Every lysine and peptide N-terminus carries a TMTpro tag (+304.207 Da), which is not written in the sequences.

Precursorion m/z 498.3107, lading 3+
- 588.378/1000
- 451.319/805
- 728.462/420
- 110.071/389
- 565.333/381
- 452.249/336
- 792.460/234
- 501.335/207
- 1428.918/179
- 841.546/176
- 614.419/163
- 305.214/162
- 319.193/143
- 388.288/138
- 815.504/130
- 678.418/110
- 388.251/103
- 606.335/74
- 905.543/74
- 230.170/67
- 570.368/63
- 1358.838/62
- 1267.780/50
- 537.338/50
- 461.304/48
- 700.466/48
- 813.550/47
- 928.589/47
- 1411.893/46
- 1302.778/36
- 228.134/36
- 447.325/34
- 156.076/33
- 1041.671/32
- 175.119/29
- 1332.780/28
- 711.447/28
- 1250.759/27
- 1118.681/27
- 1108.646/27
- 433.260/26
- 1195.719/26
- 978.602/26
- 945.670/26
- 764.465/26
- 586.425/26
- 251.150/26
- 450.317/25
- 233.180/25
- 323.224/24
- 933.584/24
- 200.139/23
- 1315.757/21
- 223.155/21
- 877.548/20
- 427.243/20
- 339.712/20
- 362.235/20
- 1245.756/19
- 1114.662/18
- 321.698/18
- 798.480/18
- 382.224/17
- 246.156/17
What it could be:
  M[+15.9949]LLNLHK: 99%
Protein match: 26S proteasome non-ATPase regulatory subunit 14 (Psmd14, O35593)
Protein positions: 216-222
Taxon: Mus musculus
Precursor neutral mass: 1491.910 Da
Explained peaks:
- 110.071: immonium H
- 200.139: int. LN-CO
- 223.155: int. LH-CO
- 228.134: int. LN
- 251.150: int. LH
- 305.214: cleaved tag
- 451.319: y1+
- 452.249: b1+
- 501.335: b2-CH4SO+
- 537.338: a2+
- 565.333: b2+
- 570.368: y2-H2O+
- 588.378: y2+
- 614.419: b3-CH4SO+
- 678.418: b3+
- 728.462: b4-CH4SO+
- 764.465: a4+
- 792.460: b4+
- 798.480: y4-NH3+
- 815.504: y4+
- 841.546: b5-CH4SO+
- 877.548: a5+
- 905.543: b5+
- 928.589: y5+
- 978.602: b6-CH4SO+
- 1041.671: y6+

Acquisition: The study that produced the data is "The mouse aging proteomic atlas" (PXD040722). The sample is from Mus musculus. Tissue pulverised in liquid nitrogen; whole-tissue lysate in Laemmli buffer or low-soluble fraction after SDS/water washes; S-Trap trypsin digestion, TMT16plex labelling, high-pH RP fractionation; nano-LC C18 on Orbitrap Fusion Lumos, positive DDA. Sample details: strain: C57BL/6J; genotype: wild type; mixed in run: ages 6, 15, 24 and 30 months. The peptides result from digestion with trypsin. What were the spectra measured on? Orbitrap Fusion Lumos.